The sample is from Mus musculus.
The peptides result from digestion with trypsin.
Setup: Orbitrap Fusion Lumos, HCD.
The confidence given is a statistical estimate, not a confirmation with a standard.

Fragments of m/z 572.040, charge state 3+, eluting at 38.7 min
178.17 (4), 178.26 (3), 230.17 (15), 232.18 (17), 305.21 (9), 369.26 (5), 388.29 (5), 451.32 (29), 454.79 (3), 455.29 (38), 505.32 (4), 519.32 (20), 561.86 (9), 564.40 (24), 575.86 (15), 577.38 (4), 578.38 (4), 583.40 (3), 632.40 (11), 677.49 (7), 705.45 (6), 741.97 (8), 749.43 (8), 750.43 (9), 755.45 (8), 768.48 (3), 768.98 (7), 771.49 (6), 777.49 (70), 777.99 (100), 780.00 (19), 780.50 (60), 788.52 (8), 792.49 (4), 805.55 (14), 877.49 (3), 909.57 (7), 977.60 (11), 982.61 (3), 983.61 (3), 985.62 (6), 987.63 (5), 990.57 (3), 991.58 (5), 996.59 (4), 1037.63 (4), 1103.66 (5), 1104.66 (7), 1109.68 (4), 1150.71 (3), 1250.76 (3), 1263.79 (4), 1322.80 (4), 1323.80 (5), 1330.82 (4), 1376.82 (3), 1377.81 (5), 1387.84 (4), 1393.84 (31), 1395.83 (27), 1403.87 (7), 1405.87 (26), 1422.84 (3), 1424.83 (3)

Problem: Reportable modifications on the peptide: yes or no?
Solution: Yes, as follows: a TMTpro tag on the N-terminus, a TMTpro tag on K1 and a TMTpro tag on K7.

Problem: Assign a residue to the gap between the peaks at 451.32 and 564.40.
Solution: Difference 113.08, in line with leucine or isoleucine (L/I) (residue mass 113.08).

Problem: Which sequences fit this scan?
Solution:
1. [TMTpro]-K[TMTpro]GDQILK[TMTpro]	0.99

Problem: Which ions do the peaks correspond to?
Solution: 451.32 (y1) | 564.40 (y2) | 677.49 (y3) | 805.55 (y4) | 977.60 (y6) | 369.26 (b1^2+) | 909.57 (b3) | 455.29 (b3^2+) | 1037.63 (b4) | 519.32 (b4^2+) | 1150.71 (b5) | 575.86 (b5^2+) | 1263.79 (b6) | 632.40 (b6^2+) | 788.52 (y4-NH3) | 305.21 (tag ion)

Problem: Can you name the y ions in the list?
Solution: y1, y2, y3, y4 and y6.

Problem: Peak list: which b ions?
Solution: b1, b3, b4, b5 and b6.